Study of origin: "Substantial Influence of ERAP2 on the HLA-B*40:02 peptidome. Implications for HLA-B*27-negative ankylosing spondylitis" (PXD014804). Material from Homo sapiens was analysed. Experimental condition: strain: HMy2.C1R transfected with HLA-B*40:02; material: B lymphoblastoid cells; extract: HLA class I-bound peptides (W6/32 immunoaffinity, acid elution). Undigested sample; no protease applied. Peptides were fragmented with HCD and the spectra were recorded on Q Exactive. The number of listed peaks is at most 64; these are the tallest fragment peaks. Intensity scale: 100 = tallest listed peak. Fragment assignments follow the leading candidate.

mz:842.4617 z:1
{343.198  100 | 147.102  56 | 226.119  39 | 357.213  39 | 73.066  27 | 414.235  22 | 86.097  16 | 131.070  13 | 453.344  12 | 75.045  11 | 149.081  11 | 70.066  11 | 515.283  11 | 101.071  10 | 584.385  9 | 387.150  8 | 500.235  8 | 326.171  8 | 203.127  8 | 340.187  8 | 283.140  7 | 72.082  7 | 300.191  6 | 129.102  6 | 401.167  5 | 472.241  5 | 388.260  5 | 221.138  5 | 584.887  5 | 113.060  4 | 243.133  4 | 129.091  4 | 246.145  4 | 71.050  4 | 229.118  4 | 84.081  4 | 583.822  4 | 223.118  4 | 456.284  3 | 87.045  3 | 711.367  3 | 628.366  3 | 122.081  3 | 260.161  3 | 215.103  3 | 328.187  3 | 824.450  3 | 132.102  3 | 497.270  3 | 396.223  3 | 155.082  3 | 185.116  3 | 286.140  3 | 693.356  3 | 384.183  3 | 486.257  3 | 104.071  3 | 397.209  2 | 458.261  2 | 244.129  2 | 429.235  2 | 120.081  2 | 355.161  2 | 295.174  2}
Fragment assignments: y(1) (132.102); y(2) (260.161); y(3) (357.213); y(4) (414.235); y(5) (515.283); y(6) (628.366); b(2) (215.103); b(3) (328.187); b(4) (429.235); b(5) (486.257); b(7) (711.367); y(4)-H2O (396.223); y(4)-NH3 (397.209); y(5)-H2O (497.270); b(7)-H2O (693.356); a(3) (300.191); a(5) (458.261); precursor-H2O (824.450); int(GPQ) (283.140); Imm-P (70.066); Imm-V (72.082); Imm-L/I (86.097); Imm-Q (101.071)
Plausible peptides: {"VDLTGPQL": "99%"}
Mods: none
Molecular formula: C37H63N9O13
Theoretical neutral mass: 841.4545 Da
Error: -0.1 ppm
Explained intensity: 29%
Bonds covered: 6 of 7
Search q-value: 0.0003
Protein match: Proteasome subunit beta type-10 (PSMB10, P40306)
Position in protein: 142-149
Taxon: Homo sapiens
Neutral mass: 841.454 Da
Order not shown by the fragments: V1-D2